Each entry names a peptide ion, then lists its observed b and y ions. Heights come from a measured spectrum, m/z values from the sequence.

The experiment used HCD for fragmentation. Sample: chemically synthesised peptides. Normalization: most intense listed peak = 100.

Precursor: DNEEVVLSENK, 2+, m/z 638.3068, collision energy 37
147.113  13 y1+; 230.077  100 b2+; 261.156  86 y2+; 359.120  42 b3+; 390.198  20 y3+; 477.230  96 y4+; 488.162  27 b4+; 587.231  7 b5+; 590.314  66 y5+; 689.383  57 y6+;
788.451  29 y7+; 917.494  13 y8+; 1046.536  6 y9+

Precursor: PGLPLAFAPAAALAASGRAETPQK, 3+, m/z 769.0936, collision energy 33
147.113  8 y1+; 155.081  100 b2+; 268.166  49 b3+; 275.171  3 y2+; 337.179  4 y6++; 365.218  17 b4+; 372.224  40 y3+; 473.272  16 y4+; 478.302  8 b5+; 549.340  12 b6+;
558.294  3 y11++; 602.314  2 y5+; 614.836  3 y12++; 650.354  4 y13++; 673.352  3 y6+; 685.873  6 y14++; 696.408  6 b7+; 721.392  3 y15++; 767.445  7 b8+; 769.918  73 y16++;
805.436  25 y17++; 829.453  1 y7+; 878.971  20 y18++; 886.474  7 y8+; 914.489  27 y19++; 935.535  2 b10+; 971.031  7 y20++; 973.506  14 y9+; 1006.572  2 b11+; 1019.558  18 y21++;
1044.543  22 y10+; 1077.609  4 b12+; 1115.580  29 y11+; 1228.664  17 y12+; 1299.702  13 y13+; 1370.739  7 y14+; 1441.776  4 y15+; 1538.828  28 y16+; 1609.866  5 y17+

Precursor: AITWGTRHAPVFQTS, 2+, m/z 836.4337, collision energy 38
106.050  18 y1+; 185.128  72 b2+; 207.098  17 y2+; 286.176  26 b3+; 462.246  60 b8++; 472.255  15 b4+; 497.764  100 b9++; 546.291  39 b10++; 595.825  35 b11++; 678.346  26 y6+;
786.426  54 b7+; 923.485  49 b8+; 994.522  71 b9+; 1190.643  23 b11+; 1200.612  24 y11+; 1337.711  26 b12+

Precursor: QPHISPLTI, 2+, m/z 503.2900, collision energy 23
132.102  48 y1+; 226.119  1 b2+; 233.150  100 y2+; 330.677  8 b6++; 387.219  11 b7++; 437.743  43 b8++; 443.286  9 y4+; 476.262  5 b4+; 530.318  2 y5+; 563.294  12 b5+;
660.346  1 b6+; 773.430  83 b7+; 780.461  1 y7+; 874.478  49 b8+

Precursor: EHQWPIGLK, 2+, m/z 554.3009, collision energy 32
147.113  37 y1+; 260.197  10 y2+; 267.109  90 b2+; 317.218  46 y3+; 339.653  1 b5++; 395.167  46 b3+; 424.706  2 b7++; 430.302  8 y4+; 489.780  41 y8++; 527.355  100 y5+;
581.247  13 b4+; 678.299  2 b5+; 713.434  56 y6+; 791.383  2 b6+; 841.493  38 y7+; 848.405  6 b7+; 961.489  3 b8+